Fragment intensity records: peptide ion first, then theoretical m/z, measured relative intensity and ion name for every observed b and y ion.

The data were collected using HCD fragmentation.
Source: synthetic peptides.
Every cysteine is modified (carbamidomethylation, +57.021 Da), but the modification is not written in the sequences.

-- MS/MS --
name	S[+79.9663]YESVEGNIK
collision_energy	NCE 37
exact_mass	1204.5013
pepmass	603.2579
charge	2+
147.113 30 "y1"
260.197 18 "y2"
331.069 7 "b2"
374.240 10 "y3"
431.261 53 "y4"
460.112 7 "b3"
560.304 59 "y5"
659.372 27 "y6"
746.404 100 "y7"
875.447 33 "y8"
1038.510 5 "y9"

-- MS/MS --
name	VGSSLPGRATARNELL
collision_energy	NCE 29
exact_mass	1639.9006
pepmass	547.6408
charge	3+
132.102 2 "y1"
157.097 13 "b2"
244.129 3 "b3"
550.812 1 "y10++"
599.339 57 "y11++"
655.881 13 "y12++"
698.868 2 "b14++"
699.397 17 "y13++"
742.913 46 "y14++"
755.410 2 "b15++"
771.423 100 "y15++"

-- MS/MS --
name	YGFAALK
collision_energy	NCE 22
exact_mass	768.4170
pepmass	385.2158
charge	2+
147.113 7 "y1"
221.092 20 "b2"
260.197 4 "y2"
275.173 4 "y5++"
331.234 6 "y3"
368.160 3 "b3"
402.271 17 "y4"
510.235 2 "b5"
549.340 39 "y5"
606.361 100 "y6"

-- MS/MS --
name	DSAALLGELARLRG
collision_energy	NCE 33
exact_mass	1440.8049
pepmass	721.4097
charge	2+
203.066 2 "b2"
232.140 2 "y2"
274.103 10 "b3"
345.140 26 "b4"
345.224 3 "y3"
436.259 2 "y8++"
458.225 14 "b5"
492.801 3 "y9++"
549.343 4 "y10++"
571.309 3 "b6"
584.862 4 "y11++"
620.380 5 "y12++"
663.896 100 "y13++"
683.894 10 "b13++"
685.447 4 "y6"
871.511 6 "y8"
984.595 4 "y9"

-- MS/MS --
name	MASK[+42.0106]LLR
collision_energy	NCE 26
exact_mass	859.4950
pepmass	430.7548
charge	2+
175.119 11 "y1"
203.085 25 "b2"
286.200 3 "y4++"
288.203 9 "y2"
290.117 3 "b3"
329.716 13 "y5++"
365.235 9 "y6++"
401.287 20 "y3"
460.222 2 "b4"
571.393 15 "y4"
658.425 100 "y5"
729.462 63 "y6"

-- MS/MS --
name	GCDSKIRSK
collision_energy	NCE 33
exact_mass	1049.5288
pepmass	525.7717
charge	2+
147.113 8 "y1"
218.059 41 "b2"
234.145 7 "y2"
333.086 25 "b3"
359.732 20 "y6++"
390.246 34 "y3"
409.203 9 "b7++"
417.246 19 "y7++"
420.118 11 "b4"
452.719 9 "b8++"
497.261 33 "y8++"
503.330 54 "y4"
631.425 26 "y5"
661.297 7 "b6"
718.457 77 "y6"
817.398 9 "b7"
833.484 100 "y7"

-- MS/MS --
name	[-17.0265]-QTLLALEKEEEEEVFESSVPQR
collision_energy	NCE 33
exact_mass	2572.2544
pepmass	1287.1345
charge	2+
175.119 10 "y1"
303.178 2 "y2"
326.171 15 "b3"
400.230 77 "y3"
439.255 100 "b4"
499.299 9 "y4"
510.292 95 "b5"
586.331 10 "y5"
623.376 17 "b6"
673.363 28 "y6"
752.419 5 "b7"
802.405 15 "y7"
911.429 9 "y15++"
949.474 28 "y8"
975.950 3 "y16++"
1009.556 11 "b9"
1032.492 3 "y17++"
1048.542 15 "y9"
1068.011 3 "y18++"
1124.553 2 "y19++"
1138.599 6 "b10"
1177.585 13 "y10"
1267.642 3 "b11"
1306.627 14 "y11"
1396.684 1 "b12"
1435.670 14 "y12"
1525.727 2 "b13"
1564.713 19 "y13"
1624.795 2 "b14"
1693.755 21 "y14"
1821.850 12 "y15"
1950.893 8 "y16"

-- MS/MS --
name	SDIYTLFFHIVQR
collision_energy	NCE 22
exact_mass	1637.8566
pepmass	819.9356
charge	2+
175.119 14 "y1"
203.066 2 "b2"
303.178 15 "y2"
316.150 31 "b3"
402.246 31 "y3"
479.214 13 "b4"
515.330 30 "y4"
530.309 3 "y8++"
580.261 25 "b5"
580.832 34 "y9++"
652.389 58 "y5"
662.364 59 "y10++"
693.345 19 "b6"
718.906 100 "y11++"
799.457 71 "y6"
840.414 18 "b7"
946.526 100 "y7"
987.482 13 "b8"
1059.610 42 "y8"
1124.541 20 "b9"
1160.657 43 "y9"
1237.625 24 "b10"
1323.721 19 "y10"
1336.694 15 "b11"
1464.752 13 "b12"

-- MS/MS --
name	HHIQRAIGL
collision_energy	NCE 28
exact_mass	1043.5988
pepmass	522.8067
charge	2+
132.102 2 "y1"
189.123 2 "y2"
275.125 39 "b2"
336.688 1 "b5++"
372.207 8 "b6++"
388.209 5 "b3"
428.749 22 "b7++"
454.277 100 "y8++"
457.259 9 "b8++"
529.346 3 "y5"
657.404 23 "y6"
672.369 2 "b5"
770.488 79 "y7"
907.547 29 "y8"